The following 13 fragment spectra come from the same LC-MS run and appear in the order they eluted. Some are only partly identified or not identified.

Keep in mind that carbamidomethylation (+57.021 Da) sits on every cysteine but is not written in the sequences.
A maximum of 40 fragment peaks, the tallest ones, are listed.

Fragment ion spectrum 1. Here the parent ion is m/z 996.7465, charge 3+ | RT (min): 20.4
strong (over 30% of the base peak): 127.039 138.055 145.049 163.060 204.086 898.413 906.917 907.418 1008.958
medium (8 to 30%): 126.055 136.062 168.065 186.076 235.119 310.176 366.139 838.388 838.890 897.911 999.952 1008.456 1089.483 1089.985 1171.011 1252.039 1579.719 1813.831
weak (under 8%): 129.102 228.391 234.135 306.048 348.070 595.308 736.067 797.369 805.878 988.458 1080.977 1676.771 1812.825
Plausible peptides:
1. HPN(+1378.48)SSVTYEGVEYK (prob. 90%)
Error: -0.0 ppm | Precursor neutral mass: 2987.218 Da
Annotated peaks: y1-H2O = 129.102; oxonium HexNAc fragment = 138.055; oxonium HexNAc-2H2O = 168.065; oxonium HexNAc-H2O = 186.076; oxonium HexNAc = 204.086; b2 = 235.119; y2 = 310.176; oxonium HexHexNAc = 366.139; y5 = 595.308; Y1++ = 906.917; y8 = 988.458; Y2++ = 1008.456; Y3++ = 1089.483; Y1 = 1812.825

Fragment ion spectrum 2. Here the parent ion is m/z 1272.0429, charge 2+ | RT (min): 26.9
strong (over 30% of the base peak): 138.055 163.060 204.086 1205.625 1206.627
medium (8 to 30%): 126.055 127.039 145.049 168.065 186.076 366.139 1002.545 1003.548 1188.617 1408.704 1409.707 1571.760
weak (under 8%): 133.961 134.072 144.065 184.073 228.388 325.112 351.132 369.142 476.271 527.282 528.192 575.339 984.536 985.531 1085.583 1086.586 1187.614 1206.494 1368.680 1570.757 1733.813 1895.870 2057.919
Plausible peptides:
1. EALN(+1540.53)VTLDK (prob. 90%)
Error: +1.3 ppm | Precursor neutral mass: 2542.071 Da
Annotated peaks: oxonium HexNAc fragment = 138.055; oxonium HexNAc fragment = 144.065; oxonium HexNAc-2H2O = 168.065; oxonium HexNAc-H2O = 186.076; oxonium HexNAc = 204.086; oxonium HexHexNAc = 366.139; y4 = 476.271; b5 = 527.282; oxonium Hex2HexNAc = 528.192; y5 = 575.339; Y0 = 1002.545; Y0 isotope = 1003.548; Y1 = 1205.625; Y1 isotope = 1206.627; Y2 = 1408.704; Y2 isotope = 1409.707; Y3 = 1570.757; Y3 isotope = 1571.760

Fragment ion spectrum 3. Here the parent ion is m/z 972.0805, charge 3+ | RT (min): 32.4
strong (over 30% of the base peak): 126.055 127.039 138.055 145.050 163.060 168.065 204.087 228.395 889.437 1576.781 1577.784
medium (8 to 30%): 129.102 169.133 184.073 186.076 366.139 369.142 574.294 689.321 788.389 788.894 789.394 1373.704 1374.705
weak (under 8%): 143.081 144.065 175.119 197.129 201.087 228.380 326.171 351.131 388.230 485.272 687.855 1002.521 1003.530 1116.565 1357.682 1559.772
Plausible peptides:
1. TGVN(+1540.53)ITVDADNVR (prob. 90%)
Error: -1.2 ppm | Precursor neutral mass: 2913.220 Da
Annotated peaks: oxonium HexNAc fragment = 138.055; oxonium HexNAc fragment = 144.065; oxonium HexNAc-2H2O = 168.065; y1 = 175.119; oxonium HexNAc-H2O = 186.076; oxonium HexNAc = 204.087; oxonium HexHexNAc = 366.139; y3 = 388.230; b5 = 485.272; y5 = 574.294; y6 = 689.321; y7 = 788.389; Y1++ = 788.894; y8 = 889.437; y9 = 1002.521; y9 isotope = 1003.530; y10 = 1116.565; Y0 = 1373.704; Y0 isotope = 1374.705; Y1 = 1576.781; Y1 isotope = 1577.784

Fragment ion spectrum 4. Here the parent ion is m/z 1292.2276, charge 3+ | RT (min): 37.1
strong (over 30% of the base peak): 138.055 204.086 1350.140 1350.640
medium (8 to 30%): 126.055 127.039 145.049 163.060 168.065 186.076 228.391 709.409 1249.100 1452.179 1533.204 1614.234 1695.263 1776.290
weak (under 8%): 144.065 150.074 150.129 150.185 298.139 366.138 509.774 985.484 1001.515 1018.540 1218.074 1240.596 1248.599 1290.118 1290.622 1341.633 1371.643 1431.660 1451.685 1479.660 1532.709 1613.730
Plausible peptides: unidentified
Precursor neutral mass: 3873.661 Da

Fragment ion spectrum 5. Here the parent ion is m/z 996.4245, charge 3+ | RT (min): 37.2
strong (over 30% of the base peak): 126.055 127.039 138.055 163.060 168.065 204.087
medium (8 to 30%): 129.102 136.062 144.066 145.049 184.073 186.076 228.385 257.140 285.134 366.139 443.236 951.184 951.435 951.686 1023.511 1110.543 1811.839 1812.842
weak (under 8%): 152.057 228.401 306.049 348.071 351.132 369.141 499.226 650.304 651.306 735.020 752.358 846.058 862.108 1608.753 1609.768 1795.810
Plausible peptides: not identified
Precursor neutral mass: 2986.252 Da

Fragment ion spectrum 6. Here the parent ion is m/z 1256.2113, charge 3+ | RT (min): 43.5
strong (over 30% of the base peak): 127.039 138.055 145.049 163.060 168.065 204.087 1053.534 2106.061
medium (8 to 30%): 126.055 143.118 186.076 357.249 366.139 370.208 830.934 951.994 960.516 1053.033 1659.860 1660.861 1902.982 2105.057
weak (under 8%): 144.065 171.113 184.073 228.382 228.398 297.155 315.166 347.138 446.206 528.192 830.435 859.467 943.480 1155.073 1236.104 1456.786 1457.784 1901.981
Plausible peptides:
1. AVSGMPTAN(+1864.63)ITTYTHPLK (prob. 90%)
Error: +1.7 ppm | Precursor neutral mass: 3765.612 Da
Annotated peaks: oxonium HexNAc fragment = 138.055; a2 = 143.118; oxonium HexNAc fragment = 144.065; oxonium HexNAc-2H2O = 168.065; b2 = 171.113; oxonium HexNAc-H2O = 186.076; oxonium HexNAc = 204.087; b4-H2O = 297.155; b4 = 315.166; y3 = 357.249; oxonium HexHexNAc = 366.139; b5 = 446.206; oxonium Hex2HexNAc = 528.192; y7 = 859.467; y8-NH3 = 943.480; y8 = 960.516; Y1++ = 1053.033; Y1++ isotope = 1053.534; y13 = 1456.786; y13 isotope = 1457.784; Y0 = 1901.981; Y0 isotope = 1902.982; Y1 = 2105.057

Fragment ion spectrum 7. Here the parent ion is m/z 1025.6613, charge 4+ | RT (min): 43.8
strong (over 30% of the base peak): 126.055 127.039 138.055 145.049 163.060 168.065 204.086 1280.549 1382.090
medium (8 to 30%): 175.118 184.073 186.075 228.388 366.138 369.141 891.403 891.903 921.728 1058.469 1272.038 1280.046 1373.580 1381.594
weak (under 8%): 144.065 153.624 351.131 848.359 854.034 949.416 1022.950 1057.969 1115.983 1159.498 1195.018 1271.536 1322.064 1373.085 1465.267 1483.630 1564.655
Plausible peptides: not identified
Precursor neutral mass: 4098.616 Da

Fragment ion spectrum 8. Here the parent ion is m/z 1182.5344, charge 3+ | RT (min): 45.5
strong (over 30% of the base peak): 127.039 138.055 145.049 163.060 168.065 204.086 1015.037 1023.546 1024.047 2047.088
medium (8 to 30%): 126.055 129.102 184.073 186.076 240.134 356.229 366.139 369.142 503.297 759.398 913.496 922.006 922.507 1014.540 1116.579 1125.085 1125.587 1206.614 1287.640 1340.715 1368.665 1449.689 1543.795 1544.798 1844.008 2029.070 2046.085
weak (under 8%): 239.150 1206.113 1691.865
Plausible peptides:
1. QKVFPN(+1702.58)GTLVIENVER (prob. 90%)
Error: +0.0 ppm | Precursor neutral mass: 3544.581 Da
Annotated peaks: oxonium HexNAc fragment = 138.055; oxonium HexNAc-2H2O = 168.065; oxonium HexNAc-H2O = 186.076; oxonium HexNAc = 204.086; b2-H2O = 239.150; b2-NH3 = 240.134; b3 = 356.229; oxonium HexHexNAc = 366.139; b4 = 503.297; y6 = 759.398; Y0++ = 922.006; Y0++ isotope = 922.507; Y1++ = 1023.546; Y1++ isotope = 1024.047; Y2++ = 1125.085; Y2++ isotope = 1125.587; Y3++ = 1206.113; y12 = 1340.715; Y1 = 2046.085; Y1 isotope = 2047.088

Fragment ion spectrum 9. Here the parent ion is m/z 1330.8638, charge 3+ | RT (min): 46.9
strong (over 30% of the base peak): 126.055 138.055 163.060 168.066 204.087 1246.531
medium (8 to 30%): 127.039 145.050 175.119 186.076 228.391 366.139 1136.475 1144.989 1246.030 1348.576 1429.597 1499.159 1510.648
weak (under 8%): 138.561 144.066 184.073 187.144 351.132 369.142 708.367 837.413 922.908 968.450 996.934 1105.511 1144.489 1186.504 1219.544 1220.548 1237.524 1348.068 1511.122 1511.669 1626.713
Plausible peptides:
1. GNASDAFDYQNHMEFSAIDR plus an N-glycan near 1703 Da; its composition is open (prob. 90%)
Precursor neutral mass: 3989.570 Da
Annotated peaks: oxonium HexNAc fragment = 138.055; oxonium HexNAc fragment = 144.066; oxonium HexNAc-2H2O = 168.066; y1 = 175.119; oxonium HexNAc-H2O = 186.076; oxonium HexNAc = 204.087; oxonium HexHexNAc = 366.139; y6 = 708.367; y7 = 837.413; y8 = 968.450; y9 = 1105.511; Y0++ = 1144.489; y10 = 1219.544; y10 isotope = 1220.548; Y1++ = 1246.030

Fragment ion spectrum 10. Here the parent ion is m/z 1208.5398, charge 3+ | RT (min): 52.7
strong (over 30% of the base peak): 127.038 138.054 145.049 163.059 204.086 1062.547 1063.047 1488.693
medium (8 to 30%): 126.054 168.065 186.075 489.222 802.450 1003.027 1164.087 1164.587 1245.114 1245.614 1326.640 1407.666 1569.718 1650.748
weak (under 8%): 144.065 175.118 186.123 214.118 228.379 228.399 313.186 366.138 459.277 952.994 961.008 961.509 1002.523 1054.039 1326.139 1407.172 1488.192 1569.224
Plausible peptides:
1. NVVYN(+1702.58)LSLTDLTEQRR (prob. 90%)
Error: +2.7 ppm | Precursor neutral mass: 3622.598 Da
Annotated peaks: oxonium HexNAc fragment = 138.054; oxonium HexNAc fragment = 144.065; oxonium HexNAc-2H2O = 168.065; y1 = 175.118; oxonium HexNAc-H2O = 186.075; a2 = 186.123; oxonium HexNAc = 204.086; b2 = 214.118; b3 = 313.186; oxonium HexHexNAc = 366.138; y3 = 459.277; y6 = 802.450; Y0++ = 961.008; Y0++ isotope = 961.509; Y1++ = 1062.547; Y1++ isotope = 1063.047; Y2++ = 1164.087; Y2++ isotope = 1164.587; Y3++ = 1245.114; Y4++ = 1326.139; Y5++ = 1407.172

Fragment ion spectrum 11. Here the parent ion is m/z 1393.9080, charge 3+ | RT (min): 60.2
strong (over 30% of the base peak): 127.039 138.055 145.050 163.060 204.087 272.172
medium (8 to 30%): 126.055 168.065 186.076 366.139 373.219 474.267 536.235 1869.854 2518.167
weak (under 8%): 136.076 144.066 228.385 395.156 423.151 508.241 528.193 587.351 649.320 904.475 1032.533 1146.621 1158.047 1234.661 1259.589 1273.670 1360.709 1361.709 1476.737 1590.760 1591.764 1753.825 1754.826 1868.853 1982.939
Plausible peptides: no reliable match
Precursor neutral mass: 4178.702 Da

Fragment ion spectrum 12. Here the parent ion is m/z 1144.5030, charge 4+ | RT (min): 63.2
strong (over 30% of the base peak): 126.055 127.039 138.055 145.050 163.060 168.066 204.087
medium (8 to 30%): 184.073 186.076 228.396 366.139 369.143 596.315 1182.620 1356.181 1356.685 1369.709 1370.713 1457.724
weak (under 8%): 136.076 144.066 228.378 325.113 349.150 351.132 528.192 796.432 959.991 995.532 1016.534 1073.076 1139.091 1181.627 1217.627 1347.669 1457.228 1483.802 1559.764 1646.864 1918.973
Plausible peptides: not identified
Precursor neutral mass: 4573.983 Da

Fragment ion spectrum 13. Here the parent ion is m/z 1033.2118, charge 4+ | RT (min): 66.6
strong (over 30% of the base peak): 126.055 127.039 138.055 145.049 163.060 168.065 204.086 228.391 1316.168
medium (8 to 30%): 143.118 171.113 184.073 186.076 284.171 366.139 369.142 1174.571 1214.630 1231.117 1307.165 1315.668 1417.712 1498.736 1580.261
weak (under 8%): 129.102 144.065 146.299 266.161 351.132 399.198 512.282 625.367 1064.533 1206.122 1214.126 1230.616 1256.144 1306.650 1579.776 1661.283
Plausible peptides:
1. VALGYGACHDLFVN(+1702.58)ATLLLDHK (prob. 90%)
Error: -1.2 ppm | Source protein: ADP-dependent glucokinase (LOC118267510, A0A2H1VZG5) | Precursor neutral mass: 4128.818 Da
Annotated peaks: y1-H2O = 129.102; oxonium HexNAc fragment = 138.055; a2 = 143.118; oxonium HexNAc fragment = 144.065; oxonium HexNAc-2H2O = 168.065; b2 = 171.113; oxonium HexNAc-H2O = 186.076; oxonium HexNAc = 204.086; y2-H2O = 266.161; y2 = 284.171; oxonium HexHexNAc = 366.139; y3 = 399.198; y4 = 512.282; y5 = 625.367; Y0++ = 1214.126; Y1++ = 1315.668

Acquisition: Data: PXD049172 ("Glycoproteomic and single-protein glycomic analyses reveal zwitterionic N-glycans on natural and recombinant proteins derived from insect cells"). Species listed for the study: Spodoptera frugiperda and Trichoplusia ni. Qualitative glycoproteomic survey of the native N-glycoproteome of insect cell lines used for recombinant protein production, looking for non-human glycan features such as phosphorylcholine and glucuronic acid. Whole-cell tryptic digests were enriched for glycopeptides by ion-pairing HILIC, and individual fractions were analysed by LC-MS/MS. These runs are fractions of a single pooled Sf9 sample. Conditions of this sample: strain: Sf9; material: whole cell lysate; medium: IPL-41 medium without additives; time: 4 days; extract: tryptic glycopeptides, IP-HILIC enriched; fraction: IP-HILIC fraction 35. Protease used: trypsin. Instrument = Orbitrap Exploris 480.